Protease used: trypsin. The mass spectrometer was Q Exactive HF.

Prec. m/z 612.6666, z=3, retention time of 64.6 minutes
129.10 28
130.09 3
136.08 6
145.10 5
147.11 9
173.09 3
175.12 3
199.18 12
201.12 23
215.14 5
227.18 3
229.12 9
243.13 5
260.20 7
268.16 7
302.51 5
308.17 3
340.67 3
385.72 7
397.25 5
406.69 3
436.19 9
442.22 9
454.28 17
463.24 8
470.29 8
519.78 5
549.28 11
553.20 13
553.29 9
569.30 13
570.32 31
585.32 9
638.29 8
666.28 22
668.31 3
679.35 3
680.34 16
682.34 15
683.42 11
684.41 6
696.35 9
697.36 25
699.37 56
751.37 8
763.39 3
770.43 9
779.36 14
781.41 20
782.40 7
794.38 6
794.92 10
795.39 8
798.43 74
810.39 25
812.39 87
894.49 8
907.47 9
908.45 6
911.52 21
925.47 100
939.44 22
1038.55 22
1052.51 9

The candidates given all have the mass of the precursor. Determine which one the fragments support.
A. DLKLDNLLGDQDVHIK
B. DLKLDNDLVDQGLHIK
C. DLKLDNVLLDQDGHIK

It's C: DLKLDNVLLDQDGHIK. The b and y ions that match come to 7 for A, 7 for B and 18 for C.

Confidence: high, 99%
Peak assignments: 925.47 [y8] | 812.39 [y7] | 798.43 [b7] | 699.37 [b6] | 570.32 [b10(2+)] | 129.10 [y1-H2O] | 697.36 [y6] | 201.12 [a2] | 1038.55 [y9] | 911.52 [b8] | 781.41 [b7-NH3] | 680.34 [y6-NH3] | 682.34 [b6-NH3] | 569.30 [y5] | 199.18 [internal LL-CO] | 907.47 [y8-H2O] | 147.11 [y1] | 585.32 [b5] | 229.12 [b2] | 770.43 [a7] | 442.22 [internal LDNV] | 470.29 [b4] | 894.49 [b8-NH3] | 463.24 [y8(2+)] | 260.20 [y2] | 794.38 [y7-H2O] | 908.45 [y8-NH3] | 397.25 [y3] | 519.78 [y9(2+)] | 130.09 [y1-NH3] | 340.67 [y6-NH3(2+)] | 227.18 [internal LL] | 679.35 [y6-H2O] | 406.69 [y7(2+)] | 308.17 [internal GHI]